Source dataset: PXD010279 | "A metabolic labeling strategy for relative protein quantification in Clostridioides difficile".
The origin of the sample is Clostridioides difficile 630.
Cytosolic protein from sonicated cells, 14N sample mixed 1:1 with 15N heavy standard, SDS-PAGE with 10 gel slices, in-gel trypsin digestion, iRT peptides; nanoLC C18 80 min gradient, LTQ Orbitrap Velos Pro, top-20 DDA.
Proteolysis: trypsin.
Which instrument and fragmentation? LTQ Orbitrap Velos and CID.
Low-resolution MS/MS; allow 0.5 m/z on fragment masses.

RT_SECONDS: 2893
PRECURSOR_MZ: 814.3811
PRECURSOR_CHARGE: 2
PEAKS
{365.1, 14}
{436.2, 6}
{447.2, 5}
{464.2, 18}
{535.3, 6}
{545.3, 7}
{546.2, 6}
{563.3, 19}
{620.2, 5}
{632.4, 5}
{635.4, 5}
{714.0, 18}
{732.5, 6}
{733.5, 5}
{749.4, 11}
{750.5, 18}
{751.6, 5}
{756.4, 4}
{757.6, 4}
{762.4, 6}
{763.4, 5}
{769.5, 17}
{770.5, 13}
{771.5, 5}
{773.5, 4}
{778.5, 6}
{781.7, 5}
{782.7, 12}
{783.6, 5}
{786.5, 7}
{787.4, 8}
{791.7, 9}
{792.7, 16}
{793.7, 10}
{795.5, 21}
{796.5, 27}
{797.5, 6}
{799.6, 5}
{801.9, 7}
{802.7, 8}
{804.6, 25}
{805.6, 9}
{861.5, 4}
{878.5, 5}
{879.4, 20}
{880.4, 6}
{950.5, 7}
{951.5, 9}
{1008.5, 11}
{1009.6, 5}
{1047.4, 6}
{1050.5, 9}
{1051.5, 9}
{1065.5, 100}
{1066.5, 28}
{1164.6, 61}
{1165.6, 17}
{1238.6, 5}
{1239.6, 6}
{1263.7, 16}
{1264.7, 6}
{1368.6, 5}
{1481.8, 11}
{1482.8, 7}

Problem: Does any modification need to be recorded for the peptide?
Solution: Yes. The peptide carries the following: oxidation on M10.

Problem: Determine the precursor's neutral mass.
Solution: By the relation M = (m/z − 1.00728) × 2, M is 1626.748 Da.

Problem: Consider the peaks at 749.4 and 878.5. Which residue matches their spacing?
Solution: The peaks are 129.1 apart, matching glutamate (E) with residue mass 129.0.

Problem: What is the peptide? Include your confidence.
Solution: SNYVVGEEDM[Oxidation]DLIK
How sure: confident
Could also be: none found

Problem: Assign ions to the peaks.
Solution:
- b3, 365.1
- a4, 436.2
- b4-NH3, 447.2
- b4, 464.2
- a5, 535.3
- b5-H2O, 545.3
- b5, 563.3
- y11^2+, 632.4
- y5, 635.4
- y12^2+, 714.0
- b7, 749.4
- y6, 750.5
- y6 isotope, 751.6
- b8, 878.5
- y7, 879.4
- y7 isotope, 880.4
- y8, 1008.5
- y8 isotope, 1009.6
- y9, 1065.5
- y9 isotope, 1066.5
- y10, 1164.6
- y10 isotope, 1165.6
- b11-NH3, 1238.6
- y11, 1263.7
- y11 isotope, 1264.7
- b12, 1368.6
- b13, 1481.8
- b13 isotope, 1482.8

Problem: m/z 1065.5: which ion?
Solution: The peak at m/z 1065.5 is y9: the last 9 residues (GEEDMDLIK), charge 1+.

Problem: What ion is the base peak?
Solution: The m/z 1065.5 peak is y9, meaning the last 9 residues (GEEDMDLIK), charge 1+.

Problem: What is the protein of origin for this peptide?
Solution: CDP-glycerol:Poly(Glycerophosphate) glycerophosphotransferase (CD630_02440, Q18CY0), residues 433 to 446.